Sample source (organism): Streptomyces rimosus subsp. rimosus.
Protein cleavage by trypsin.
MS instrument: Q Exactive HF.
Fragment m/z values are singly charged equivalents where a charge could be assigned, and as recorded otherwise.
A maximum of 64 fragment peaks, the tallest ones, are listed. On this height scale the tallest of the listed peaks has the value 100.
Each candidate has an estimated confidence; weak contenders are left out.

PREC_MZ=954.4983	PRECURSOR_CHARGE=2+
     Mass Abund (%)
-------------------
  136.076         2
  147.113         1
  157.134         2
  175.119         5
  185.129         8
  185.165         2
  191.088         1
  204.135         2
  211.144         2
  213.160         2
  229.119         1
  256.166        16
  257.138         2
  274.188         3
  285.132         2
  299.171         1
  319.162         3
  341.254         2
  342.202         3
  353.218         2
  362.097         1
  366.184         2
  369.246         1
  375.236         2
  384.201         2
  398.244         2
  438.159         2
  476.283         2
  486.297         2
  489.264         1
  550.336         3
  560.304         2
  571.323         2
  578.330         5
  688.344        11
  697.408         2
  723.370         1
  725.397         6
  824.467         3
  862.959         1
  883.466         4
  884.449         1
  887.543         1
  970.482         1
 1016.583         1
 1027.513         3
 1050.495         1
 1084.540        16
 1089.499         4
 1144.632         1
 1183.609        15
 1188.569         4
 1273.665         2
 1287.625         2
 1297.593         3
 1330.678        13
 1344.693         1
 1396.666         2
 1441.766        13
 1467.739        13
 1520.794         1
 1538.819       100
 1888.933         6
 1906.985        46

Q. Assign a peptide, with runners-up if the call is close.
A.
#1 LDLVHFVGGSPNTPAEVR 99%

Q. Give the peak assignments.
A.
1084.540	y11
1183.609	y12
1467.739	y14
1330.678	y13
725.397	b6
175.119	y1
578.330	b5
883.466	y8
342.202	b3
1027.513	y10
274.188	y2
824.467	b7
550.336	a5
571.323	y5
384.201	internal VHF
697.408	a6
229.119	b2

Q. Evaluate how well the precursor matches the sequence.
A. Calc. m/z 954.5023, error -4.2 ppm.